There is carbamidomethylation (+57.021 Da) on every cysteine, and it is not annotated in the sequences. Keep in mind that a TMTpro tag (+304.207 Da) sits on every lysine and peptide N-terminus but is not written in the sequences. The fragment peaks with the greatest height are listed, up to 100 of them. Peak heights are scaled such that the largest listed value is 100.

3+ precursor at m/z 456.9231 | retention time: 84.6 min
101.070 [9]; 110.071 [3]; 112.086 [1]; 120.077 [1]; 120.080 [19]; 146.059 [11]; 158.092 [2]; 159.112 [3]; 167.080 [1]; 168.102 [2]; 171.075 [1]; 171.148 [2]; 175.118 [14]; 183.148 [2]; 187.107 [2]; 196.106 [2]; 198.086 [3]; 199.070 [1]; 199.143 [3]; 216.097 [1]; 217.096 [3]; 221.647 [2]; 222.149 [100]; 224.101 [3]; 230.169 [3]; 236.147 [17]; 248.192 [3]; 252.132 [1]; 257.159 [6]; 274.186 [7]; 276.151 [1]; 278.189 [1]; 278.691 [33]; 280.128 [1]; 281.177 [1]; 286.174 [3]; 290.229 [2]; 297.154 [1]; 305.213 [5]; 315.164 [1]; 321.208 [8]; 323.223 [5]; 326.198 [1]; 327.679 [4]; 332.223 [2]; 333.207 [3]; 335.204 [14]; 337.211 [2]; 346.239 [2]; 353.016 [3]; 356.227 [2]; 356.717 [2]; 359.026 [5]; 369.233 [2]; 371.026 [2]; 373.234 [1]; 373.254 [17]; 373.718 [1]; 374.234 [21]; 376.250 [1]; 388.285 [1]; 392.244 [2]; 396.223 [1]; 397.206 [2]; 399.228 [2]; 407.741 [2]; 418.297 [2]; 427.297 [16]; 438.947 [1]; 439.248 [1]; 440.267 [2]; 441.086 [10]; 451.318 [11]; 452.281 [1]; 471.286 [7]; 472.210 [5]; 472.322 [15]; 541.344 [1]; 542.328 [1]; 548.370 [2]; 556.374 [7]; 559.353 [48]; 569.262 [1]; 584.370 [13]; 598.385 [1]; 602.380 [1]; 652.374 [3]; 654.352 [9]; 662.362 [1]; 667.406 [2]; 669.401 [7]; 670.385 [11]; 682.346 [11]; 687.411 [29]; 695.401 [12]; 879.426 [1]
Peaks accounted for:
175.118,y1 +R
274.186,y2 +V
373.254,y3 +V
472.322,y4 +V
559.353,y5 +S
687.411,y6 +Q
472.210,b1 +S[Phospho]
569.262,b2 +P
682.346,b3 +L
158.092,y1-NH3
257.159,y2-NH3
356.227,y3-NH3
541.344,y5-H2O
542.328,y5-NH3
669.401,y6-H2O
670.385,y6-NH3
335.204,y6-H2O²⁺
440.267,y8-H2O²⁺
471.286,b2-H3PO4
584.370,b3-H3PO4
879.426,b5-H2O
654.352,a3
286.174,int. SVV
297.154,int. QSV-H2O
315.164,int. QSV
101.070,imm. Q
112.086,imm. R-NH3
305.213,cleaved tag
Shortlist:
* S[Phospho]PLQSVVVR, 0.98
PTMs: phosphorylation on S1
Elemental formula: C51[13C]7H103N14[15N]2O19P
Precursor error: -1.7 ppm
Matched intensity: 39%
Neutral mass: 1367.747 Da

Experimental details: Sample conditions: fraction: 1. Proteins were proteolysed with trypsin. How were the ions fragmented? By HCD.